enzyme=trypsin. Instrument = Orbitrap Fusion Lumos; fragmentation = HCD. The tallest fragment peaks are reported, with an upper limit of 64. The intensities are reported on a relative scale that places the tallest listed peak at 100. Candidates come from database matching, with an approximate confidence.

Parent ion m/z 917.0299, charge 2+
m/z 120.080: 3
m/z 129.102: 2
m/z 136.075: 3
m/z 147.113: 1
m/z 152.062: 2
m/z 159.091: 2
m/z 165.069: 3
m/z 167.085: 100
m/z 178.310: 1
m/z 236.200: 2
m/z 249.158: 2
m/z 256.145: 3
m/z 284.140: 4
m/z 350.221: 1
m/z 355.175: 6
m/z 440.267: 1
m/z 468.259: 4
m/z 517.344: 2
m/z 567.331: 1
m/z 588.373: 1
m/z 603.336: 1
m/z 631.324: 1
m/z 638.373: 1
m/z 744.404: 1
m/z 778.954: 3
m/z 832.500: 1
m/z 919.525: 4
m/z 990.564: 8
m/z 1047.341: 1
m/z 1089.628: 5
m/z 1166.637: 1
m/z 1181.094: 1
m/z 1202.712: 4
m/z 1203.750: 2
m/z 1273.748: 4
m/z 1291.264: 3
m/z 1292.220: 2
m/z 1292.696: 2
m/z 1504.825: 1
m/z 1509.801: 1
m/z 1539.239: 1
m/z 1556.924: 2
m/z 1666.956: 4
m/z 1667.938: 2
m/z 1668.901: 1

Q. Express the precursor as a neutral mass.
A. The expression (m/z − 1.00728) × 2 evaluates to 1832.045 Da.

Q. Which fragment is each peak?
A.
| m/z | ion |
|---|---|
| 990.564 | y10 |
| 355.175 | PWA internal |
| 1089.628 | y11 |
| 1202.712 | y12 |
| 919.525 | y9 |
| 1273.748 | y13 |
| 468.259 | LPWA internal |
| 778.954 | y15^2 |
| 136.075 | imm. Y |
| 129.102 | y1-18 |
| 249.158 | a2 |
| 517.344 | y5 |
| 159.091 | imm. W |
| 832.500 | y8 |
| 588.373 | y6 |
| 567.331 | PWALV internal |
| 147.113 | y1 |
| 744.404 | b6 |
| 631.324 | b5 |
| 1668.901 | b16-18 |

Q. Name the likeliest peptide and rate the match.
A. YLPWALVASMLAGSLLK (probable, 90%)

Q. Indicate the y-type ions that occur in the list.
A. y1, y5, y6, y8, y9, y10, y11, y12, y13 and y15.

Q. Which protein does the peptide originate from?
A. Acyl-coenzyme A diphosphatase FITM2 (FITM2, Q8N6M3), residues 23 to 39.

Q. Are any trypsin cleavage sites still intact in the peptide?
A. It has none.